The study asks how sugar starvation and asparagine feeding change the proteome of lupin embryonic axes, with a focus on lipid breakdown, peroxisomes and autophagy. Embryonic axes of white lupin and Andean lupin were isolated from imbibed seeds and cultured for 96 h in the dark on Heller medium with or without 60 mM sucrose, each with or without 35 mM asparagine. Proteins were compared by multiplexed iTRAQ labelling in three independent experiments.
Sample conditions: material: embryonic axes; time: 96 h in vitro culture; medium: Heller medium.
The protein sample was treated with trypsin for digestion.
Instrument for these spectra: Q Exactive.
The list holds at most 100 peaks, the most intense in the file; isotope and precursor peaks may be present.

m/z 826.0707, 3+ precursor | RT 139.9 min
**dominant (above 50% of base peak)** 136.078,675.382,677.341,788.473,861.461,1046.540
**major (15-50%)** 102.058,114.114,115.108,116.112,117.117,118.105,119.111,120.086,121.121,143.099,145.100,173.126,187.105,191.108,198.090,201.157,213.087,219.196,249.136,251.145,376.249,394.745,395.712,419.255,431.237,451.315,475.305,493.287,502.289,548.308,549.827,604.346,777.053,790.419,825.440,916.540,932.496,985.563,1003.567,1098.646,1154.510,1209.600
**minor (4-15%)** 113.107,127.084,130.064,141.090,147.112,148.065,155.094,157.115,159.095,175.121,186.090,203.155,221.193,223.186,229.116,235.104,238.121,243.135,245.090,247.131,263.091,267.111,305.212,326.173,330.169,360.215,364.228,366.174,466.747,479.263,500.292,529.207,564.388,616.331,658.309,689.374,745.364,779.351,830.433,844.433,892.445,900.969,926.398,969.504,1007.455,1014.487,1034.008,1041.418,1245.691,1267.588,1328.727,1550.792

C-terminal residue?
Glutamate, symbol E.

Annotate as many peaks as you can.
tag reporter at 113.107 | tag reporter at 114.114 | tag reporter at 115.108 | tag reporter at 116.112 | tag reporter at 117.117 | tag reporter at 118.105 | tag reporter at 119.111 | tag reporter at 121.121 | imm. Y at 136.078 | y2 at 263.091 | cleaved tag at 305.212 | internal-LDH at 366.174 | b1 at 419.255 | internal-LLDH at 479.263 | b3 at 677.341 | b4 at 790.419 | b12^2+ at 844.433 | b5 at 861.461 | b13^2+ at 900.969 | y7 at 926.398 | b6 at 932.496 | b14^2+ at 969.504 | y8 at 1041.418 | b7 at 1046.540 | y9 at 1154.510 | b8 at 1209.600 | y10 at 1267.588 | b11 at 1550.792

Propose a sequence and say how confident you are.
(itraq8)-NEELAANYLLDHIHEFDE
Confidence: 0.99

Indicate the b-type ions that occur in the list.
b1, b3, b4, b5, b6, b7, b8, b11, b12, b13 and b14.

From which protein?
Ubiquitin receptor RAD23 (Lalb_Chr17g0342101, A0A6A4NU05, Lupinus albus), residues 386 to 403 (not unique: other genes encoding it, 2).

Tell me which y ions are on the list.
y2, y7, y8, y9 and y10.